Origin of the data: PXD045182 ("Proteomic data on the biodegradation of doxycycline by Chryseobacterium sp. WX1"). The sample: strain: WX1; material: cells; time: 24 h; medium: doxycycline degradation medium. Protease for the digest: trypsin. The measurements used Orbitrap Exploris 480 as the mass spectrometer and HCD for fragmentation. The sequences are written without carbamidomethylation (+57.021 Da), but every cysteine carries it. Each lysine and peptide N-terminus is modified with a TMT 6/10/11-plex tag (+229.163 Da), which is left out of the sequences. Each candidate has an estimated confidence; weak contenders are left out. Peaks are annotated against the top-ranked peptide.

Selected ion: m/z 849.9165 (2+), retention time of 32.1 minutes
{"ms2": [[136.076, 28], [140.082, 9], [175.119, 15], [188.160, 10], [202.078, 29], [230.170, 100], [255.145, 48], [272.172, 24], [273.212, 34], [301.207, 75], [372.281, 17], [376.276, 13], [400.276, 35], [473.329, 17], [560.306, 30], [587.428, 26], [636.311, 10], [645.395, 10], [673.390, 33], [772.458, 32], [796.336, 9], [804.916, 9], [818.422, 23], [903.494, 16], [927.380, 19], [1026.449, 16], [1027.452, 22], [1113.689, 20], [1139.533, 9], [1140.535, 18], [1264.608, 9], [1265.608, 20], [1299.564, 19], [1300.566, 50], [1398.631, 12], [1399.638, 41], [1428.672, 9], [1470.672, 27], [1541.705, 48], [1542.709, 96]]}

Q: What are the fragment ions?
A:
y1: 175.119
y2: 272.172
y6: 636.311
y7: 796.336
y8: 927.380
y9: 1026.449
y10: 1139.533
y11: 1299.564
y12: 1398.631
b1: 301.207
b2: 400.276
b3: 560.306
b4: 673.390
b5: 772.458
b6: 903.494
b10: 1264.608
y2-NH3: 255.145
a1: 273.212
a2: 372.281
a4: 645.395
imm(Y): 136.076
cleaved tag: 230.170

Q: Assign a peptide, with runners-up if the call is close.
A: AVCLVMCSGGYPR - secure, 99%

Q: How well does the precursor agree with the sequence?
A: We calculate m/z 849.9200, so the error is -4.1 ppm.